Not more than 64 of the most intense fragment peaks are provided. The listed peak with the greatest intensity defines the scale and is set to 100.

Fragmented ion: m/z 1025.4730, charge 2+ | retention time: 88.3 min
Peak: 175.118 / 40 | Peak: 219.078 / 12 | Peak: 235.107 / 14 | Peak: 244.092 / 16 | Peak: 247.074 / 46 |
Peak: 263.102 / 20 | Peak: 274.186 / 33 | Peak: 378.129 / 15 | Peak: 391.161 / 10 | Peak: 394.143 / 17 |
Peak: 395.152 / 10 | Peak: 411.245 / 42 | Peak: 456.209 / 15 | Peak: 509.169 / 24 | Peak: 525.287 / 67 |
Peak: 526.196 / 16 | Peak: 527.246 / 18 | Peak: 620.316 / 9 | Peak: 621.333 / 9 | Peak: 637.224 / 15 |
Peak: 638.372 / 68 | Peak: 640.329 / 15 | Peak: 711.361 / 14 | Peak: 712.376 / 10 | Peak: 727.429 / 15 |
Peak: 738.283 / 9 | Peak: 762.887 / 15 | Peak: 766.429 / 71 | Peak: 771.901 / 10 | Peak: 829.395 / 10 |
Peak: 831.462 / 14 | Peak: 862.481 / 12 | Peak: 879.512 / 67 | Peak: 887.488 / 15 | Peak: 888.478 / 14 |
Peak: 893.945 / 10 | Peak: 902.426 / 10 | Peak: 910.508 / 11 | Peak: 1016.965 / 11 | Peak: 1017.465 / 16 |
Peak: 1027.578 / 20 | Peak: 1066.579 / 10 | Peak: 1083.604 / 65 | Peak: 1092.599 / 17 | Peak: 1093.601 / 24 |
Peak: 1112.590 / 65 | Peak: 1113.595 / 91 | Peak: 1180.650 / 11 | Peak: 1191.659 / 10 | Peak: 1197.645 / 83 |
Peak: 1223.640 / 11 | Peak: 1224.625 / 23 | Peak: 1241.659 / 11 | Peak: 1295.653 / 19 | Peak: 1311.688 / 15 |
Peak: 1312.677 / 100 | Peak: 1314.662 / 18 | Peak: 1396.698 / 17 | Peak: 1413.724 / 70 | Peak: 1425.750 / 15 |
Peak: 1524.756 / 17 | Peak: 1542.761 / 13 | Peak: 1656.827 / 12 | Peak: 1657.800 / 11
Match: MDFDQTDNGFLQLNHVR (99%)
PTMs: none
Formula: C88H132N26O29S
Calculated monoisotopic mass: 2048.9374 Da
Precursor mass error: -2.9 ppm
Backbone bonds with an ion: 14 of 16
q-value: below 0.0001
Source protein: Peroxisomal acyl-coenzyme A oxidase 2 (ACOX2, Q99424)
Species: Homo sapiens
Neutral mass: 2048.931 Da
Order not shown by the fragments: M1-D2, G9-F10
Ion assignments: y1 at 175.118 | y2 at 274.186 | y3 at 411.245 | y4 at 525.287 | y5 at 638.372 | y6 at 766.429 | y7 at 879.512 | y9 at 1083.604 | y10 at 1197.645 | y11 at 1312.677 | y12 at 1413.724 | b2 at 247.074 | b3 at 394.143 | b4 at 509.169 | b5 at 637.224 | y7-NH3 at 862.481 | y9-NH3 at 1066.579 | y11-NH3 at 1295.653 | y12-NH3 at 1396.698 | y13-NH3 at 1524.756 | a2 at 219.078 | precursor-NH3++ at 1016.965 | int. DF-CO at 235.107 | int. DQ at 244.092 | int. DF at 263.102 | int. DFD at 378.129 | int. FDQ at 391.161 | precursor-NH3++ iso1 at 1017.465

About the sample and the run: Source organism: Homo sapiens. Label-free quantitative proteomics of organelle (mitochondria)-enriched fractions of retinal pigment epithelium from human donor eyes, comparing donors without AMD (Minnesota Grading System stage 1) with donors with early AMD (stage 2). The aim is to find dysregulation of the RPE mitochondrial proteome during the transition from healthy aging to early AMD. Recorded for this sample: material: retinal pigment epithelium, organelle-enriched fraction; clinical group: no AMD (Minnesota Grading System stage 1). Digested with trypsin. The experiment used Orbitrap Fusion Lumos as its mass spectrometer.